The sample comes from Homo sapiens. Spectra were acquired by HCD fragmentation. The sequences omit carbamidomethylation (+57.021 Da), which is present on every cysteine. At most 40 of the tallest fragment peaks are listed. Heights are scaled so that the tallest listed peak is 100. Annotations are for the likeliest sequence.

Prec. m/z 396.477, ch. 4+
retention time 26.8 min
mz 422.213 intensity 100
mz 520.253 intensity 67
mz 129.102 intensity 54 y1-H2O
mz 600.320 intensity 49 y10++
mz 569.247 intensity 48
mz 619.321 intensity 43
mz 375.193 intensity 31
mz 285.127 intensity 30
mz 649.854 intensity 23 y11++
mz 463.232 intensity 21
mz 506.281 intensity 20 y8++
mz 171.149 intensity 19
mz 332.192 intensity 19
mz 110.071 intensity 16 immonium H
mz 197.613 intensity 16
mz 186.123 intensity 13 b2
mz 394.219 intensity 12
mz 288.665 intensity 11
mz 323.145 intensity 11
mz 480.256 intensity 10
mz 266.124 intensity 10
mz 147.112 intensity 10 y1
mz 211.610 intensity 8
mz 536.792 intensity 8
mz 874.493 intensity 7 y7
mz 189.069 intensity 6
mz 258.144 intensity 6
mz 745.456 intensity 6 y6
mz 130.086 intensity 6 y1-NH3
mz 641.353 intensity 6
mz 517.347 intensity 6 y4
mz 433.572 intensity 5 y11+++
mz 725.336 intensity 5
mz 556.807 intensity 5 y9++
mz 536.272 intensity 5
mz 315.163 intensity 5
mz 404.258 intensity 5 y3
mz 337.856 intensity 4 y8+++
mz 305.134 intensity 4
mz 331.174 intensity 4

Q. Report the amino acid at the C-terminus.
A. Lysine (K)

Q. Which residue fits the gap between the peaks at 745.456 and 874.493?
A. Observed difference: 129.037. Matching residue: glutamate (E). Residue mass: 129.043.

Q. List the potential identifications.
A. GKVVSTHEQ(deam)VLRTK
Reliability: near certain
Could also be: none found

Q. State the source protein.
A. Keratin, type I cytoskeletal 14 (KRT14, P02533), residues 458 to 471.

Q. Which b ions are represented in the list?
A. b2.